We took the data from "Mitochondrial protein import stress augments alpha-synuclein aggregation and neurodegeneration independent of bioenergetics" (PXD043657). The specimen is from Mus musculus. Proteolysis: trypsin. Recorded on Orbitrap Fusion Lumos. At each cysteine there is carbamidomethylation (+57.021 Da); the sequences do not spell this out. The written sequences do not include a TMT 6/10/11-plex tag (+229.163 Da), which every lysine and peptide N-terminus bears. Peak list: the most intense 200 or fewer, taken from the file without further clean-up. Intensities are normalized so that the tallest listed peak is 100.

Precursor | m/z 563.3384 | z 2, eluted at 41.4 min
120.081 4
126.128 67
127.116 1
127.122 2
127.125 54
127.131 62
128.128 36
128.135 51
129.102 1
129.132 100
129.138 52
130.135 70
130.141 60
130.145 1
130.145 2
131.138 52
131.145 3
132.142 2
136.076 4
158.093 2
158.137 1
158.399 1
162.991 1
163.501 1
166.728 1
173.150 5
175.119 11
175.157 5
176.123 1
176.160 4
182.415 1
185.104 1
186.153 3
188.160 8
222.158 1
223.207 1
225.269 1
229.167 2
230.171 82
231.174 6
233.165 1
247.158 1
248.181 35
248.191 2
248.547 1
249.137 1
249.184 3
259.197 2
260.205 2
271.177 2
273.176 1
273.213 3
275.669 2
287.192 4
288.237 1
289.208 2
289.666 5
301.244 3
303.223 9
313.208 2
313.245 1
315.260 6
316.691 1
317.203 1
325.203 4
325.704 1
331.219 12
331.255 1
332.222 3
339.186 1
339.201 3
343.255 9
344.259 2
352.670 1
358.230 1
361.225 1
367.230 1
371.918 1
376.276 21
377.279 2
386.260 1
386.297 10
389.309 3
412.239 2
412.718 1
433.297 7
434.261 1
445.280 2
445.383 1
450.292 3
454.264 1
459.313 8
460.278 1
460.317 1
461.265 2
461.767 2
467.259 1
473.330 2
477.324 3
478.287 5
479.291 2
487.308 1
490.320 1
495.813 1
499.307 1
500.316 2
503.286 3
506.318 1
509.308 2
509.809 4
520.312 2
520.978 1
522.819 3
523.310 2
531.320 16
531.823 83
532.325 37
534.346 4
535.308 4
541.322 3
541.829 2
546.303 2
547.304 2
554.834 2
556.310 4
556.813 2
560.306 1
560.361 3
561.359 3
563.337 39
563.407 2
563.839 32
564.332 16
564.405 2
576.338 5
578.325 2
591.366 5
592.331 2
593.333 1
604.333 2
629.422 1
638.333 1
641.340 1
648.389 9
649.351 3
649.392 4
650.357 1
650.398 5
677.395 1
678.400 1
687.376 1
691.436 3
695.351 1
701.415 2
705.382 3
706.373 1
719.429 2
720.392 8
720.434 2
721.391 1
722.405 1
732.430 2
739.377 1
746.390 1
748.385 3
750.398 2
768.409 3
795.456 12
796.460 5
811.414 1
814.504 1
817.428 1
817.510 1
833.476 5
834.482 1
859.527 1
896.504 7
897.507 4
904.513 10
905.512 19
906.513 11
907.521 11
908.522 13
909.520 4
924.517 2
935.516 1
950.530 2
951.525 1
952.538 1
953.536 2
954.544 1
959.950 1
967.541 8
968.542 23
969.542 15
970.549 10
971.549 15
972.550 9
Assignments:
ion	m/z
Imm-F	120.081
tag reporter	126.128
tag reporter	127.122
tag reporter	127.125
tag reporter	127.131
tag reporter	128.128
tag reporter	128.135
tag reporter	129.132
tag reporter	129.138
tag reporter	130.135
tag reporter	130.141
tag reporter	130.145
tag reporter	130.145
tag reporter	131.138
tag reporter	131.145
tag reporter 13C	132.142
tag ion	230.171
tag ion 13C	231.174
a1	303.223
b1	331.219
b1 13C	332.222
y1	376.276
y1 13C	377.279
a2	450.292
y2-H2O	459.313
b2-H2O	460.278
y2-H2O 13C	460.317
y2	477.324
b2	478.287
b2 13C	479.291
y3	534.346
b3	535.308
precursor++	563.337
precursor++ 13C	563.839
a4	564.332
y4	591.366
b4	592.331
b4 13C	593.333
y5	648.389
b5	649.351
y5 13C	649.392
b5 13C	650.357
a6	722.405
b6	750.398
y6	795.456
y6 13C	796.460
Candidate peptides:
1. TFGGGTK, 99%
Modified residues: only the fixed ones
Molecular formula: C45[13C]8H86N10[15N]2O14
Theoretical neutral mass: 1124.6596 Da
Share of listed intensity explained: 59%
Cleavages seen: 6 of 6
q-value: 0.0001